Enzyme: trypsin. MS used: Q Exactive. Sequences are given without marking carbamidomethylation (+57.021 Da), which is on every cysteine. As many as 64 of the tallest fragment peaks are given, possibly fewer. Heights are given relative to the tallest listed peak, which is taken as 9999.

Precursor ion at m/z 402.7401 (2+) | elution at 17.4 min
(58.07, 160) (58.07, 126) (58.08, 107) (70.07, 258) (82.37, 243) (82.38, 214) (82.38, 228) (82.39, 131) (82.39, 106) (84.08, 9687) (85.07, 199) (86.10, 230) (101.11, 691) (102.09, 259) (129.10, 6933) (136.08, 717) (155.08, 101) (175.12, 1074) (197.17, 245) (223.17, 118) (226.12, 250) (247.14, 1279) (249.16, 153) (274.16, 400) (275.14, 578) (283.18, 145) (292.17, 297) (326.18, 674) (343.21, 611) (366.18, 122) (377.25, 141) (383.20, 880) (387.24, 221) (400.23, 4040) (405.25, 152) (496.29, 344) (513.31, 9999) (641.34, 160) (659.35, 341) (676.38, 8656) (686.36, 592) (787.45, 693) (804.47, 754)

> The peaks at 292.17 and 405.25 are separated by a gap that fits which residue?
The gap equals 113.08 and corresponds to leucine or isoleucine (L/I), which has a residue mass of 113.08.

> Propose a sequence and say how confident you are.
- KYLGPAR [0.99]

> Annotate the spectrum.
70.07 -> immonium P | 84.08 -> immonium K-NH3 | 86.10 -> immonium L/I | 101.11 -> a1 | 136.08 -> immonium Y | 155.08 -> int GP | 175.12 -> y1 | 226.12 -> int GPA | 274.16 -> b2-H2O | 275.14 -> b2-NH3 | 292.17 -> b2 | 326.18 -> y3-NH3 | 343.21 -> y3 | 377.25 -> a3 | 383.20 -> y4-NH3 | 387.24 -> b3-H2O | 400.23 -> y4 | 405.25 -> b3 | 496.29 -> y5-NH3 | 513.31 -> y5 | 659.35 -> y6-NH3 | 676.38 -> y6 | 804.47 -> p

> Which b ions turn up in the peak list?
b2 and b3.

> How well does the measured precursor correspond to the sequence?
m/z (calc) = 402.7400; error = +0.3 ppm.

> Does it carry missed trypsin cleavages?
1 missed: after K1.